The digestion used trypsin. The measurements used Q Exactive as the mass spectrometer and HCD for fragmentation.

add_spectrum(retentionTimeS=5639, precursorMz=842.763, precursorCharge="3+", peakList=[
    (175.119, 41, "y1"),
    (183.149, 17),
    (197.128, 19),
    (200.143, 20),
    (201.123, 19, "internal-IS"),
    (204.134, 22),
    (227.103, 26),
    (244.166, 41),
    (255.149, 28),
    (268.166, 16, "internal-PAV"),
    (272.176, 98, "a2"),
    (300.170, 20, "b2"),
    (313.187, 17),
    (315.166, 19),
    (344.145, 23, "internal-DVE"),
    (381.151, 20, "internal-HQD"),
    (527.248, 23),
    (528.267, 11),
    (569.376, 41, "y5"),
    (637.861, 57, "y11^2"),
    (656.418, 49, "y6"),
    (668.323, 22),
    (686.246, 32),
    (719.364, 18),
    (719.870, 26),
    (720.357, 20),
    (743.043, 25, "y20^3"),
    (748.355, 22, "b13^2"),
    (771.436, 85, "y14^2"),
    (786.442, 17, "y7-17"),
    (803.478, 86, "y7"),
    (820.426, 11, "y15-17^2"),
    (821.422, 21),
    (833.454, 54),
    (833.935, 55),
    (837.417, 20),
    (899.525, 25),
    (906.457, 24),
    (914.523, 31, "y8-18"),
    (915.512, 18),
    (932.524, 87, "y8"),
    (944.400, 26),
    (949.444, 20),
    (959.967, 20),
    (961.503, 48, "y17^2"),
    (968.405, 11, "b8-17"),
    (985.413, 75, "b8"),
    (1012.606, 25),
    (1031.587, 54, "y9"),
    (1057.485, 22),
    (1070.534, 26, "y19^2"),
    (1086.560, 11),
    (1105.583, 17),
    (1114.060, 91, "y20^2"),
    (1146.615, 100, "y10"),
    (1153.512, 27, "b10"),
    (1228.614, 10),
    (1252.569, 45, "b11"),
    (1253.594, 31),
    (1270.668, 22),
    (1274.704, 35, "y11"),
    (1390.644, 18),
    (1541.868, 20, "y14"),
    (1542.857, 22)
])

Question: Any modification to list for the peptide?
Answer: Negative.

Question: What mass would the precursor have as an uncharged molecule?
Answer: 2525.267 Da. Working: subtract the proton mass 1.00728 from the m/z, then multiply by 3.

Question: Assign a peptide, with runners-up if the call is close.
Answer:
1. WISSMHQDPAVKDVEFSPALLR, probability 99%